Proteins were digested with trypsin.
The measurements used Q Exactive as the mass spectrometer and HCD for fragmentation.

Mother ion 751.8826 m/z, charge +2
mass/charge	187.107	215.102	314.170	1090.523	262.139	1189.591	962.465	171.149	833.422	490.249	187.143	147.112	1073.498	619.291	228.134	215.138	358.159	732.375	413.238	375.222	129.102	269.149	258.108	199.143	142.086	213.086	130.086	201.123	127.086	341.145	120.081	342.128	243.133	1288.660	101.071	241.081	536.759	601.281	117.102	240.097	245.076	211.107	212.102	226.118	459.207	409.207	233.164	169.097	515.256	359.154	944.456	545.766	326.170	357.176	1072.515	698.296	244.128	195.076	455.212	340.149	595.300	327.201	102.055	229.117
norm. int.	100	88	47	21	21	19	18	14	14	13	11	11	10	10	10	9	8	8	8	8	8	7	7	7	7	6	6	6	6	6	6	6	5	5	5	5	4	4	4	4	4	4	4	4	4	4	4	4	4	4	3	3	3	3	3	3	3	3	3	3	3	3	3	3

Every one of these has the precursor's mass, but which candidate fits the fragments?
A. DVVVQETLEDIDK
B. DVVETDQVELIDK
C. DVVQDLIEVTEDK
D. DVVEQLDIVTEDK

Result: A, DVVVQETLEDIDK. b and y ions matched in the spectrum: 16 for A, 8 for B, 8 for C and 7 for D.

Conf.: secure, 99%
Peak assignments:
* 147.11 = y1 +K
* 262.14 = y2 +D
* 375.22 = y3 +I
* 490.25 = y4 +D
* 619.29 = y5 +E
* 732.38 = y6 +L
* 833.42 = y7 +T
* 962.47 = y8 +E
* 1090.52 = y9 +Q
* 545.77 = y9²⁺
* 1189.59 = y10 +V
* 595.30 = y10²⁺
* 1288.66 = y11 +V
* 215.10 = b2 +DV
* 314.17 = b3 +V
* 413.24 = b4 +V
* 129.10 = y1-H2O
* 130.09 = y1-NH3
* 244.13 = y2-H2O
* 601.28 = y5-H2O
* 944.46 = y8-H2O
* 1072.52 = y9-H2O
* 1073.50 = y9-NH3
* 536.76 = y9-H2O²⁺
* 187.11 = a2
* 171.15 = int VV-CO
* 187.14 = int TL-CO
* 199.14 = int VV
* 201.12 = int DI-CO
* 215.14 = int TL
* 228.13 = int VQ
* 229.12 = int DI
* 240.10 = int QE-H2O
* 243.13 = int LE
* 245.08 = int ED
* 258.11 = int QE
* 327.20 = int VVQ
* 340.15 = int LED-H2O
* 341.15 = int QET-H2O
* 357.18 = int VQE
* 358.16 = int LED
* 359.15 = int QET
* 459.21 = int TLED
* 101.07 = imm(Q)
* 102.06 = imm(E)